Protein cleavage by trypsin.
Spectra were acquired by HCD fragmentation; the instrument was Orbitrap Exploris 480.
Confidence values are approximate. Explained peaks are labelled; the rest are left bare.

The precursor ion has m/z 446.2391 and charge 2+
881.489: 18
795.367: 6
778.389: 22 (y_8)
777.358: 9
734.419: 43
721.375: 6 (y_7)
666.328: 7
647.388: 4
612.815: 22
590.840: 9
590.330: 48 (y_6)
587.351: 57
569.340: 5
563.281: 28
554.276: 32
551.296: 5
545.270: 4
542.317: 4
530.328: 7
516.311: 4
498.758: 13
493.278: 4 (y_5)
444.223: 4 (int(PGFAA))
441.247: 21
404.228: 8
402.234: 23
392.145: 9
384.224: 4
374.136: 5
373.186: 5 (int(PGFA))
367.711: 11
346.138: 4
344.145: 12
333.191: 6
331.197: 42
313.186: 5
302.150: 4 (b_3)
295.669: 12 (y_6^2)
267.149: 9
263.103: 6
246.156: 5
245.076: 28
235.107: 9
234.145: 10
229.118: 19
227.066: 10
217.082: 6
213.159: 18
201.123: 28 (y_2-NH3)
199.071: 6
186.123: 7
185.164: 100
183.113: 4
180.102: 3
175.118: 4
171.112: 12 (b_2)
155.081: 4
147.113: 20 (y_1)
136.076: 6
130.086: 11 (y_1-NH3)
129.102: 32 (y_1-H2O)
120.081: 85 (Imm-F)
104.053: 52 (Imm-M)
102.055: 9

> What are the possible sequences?
LGMPGFAAK (0.99)
Likely also present: LVEDFFGKAPSK [z=3] - b_2 213.159, y_2 234.145, y_3 331.197, y_4 402.234, y_5 530.328, y_6 587.351, y_7 734.419, y_8 881.489